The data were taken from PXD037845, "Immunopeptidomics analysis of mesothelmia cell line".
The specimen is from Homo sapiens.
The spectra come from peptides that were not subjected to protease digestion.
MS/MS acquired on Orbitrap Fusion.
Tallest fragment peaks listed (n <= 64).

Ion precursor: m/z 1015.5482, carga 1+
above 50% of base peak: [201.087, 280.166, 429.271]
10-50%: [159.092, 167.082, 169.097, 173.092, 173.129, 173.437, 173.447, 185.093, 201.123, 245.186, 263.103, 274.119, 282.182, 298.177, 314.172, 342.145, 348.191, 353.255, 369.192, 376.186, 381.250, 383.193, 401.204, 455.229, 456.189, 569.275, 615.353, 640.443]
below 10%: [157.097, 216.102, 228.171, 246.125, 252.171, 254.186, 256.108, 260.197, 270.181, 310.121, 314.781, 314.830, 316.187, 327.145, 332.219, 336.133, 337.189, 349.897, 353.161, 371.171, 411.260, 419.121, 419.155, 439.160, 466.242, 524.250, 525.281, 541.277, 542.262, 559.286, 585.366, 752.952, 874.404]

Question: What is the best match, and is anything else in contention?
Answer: {"AELSWPSIL": "99%"}

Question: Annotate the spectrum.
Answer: 429.271 = y4, 280.166 = int. PSI-18, 201.087 = b2, 298.177 = int. PSI, 383.193 = b4-18, 245.186 = y2, 159.092 = Imm-W, 569.275 = b5-18, 401.204 = b4, 615.353 = y5, 173.092 = a2, 314.172 = b3, 332.219 = y3, 371.171 = int. SWP, 353.161 = int. SWP-18, 411.260 = y4-18

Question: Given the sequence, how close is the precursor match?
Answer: By calculation the m/z is 1015.5459, which means an error of +2.3 ppm.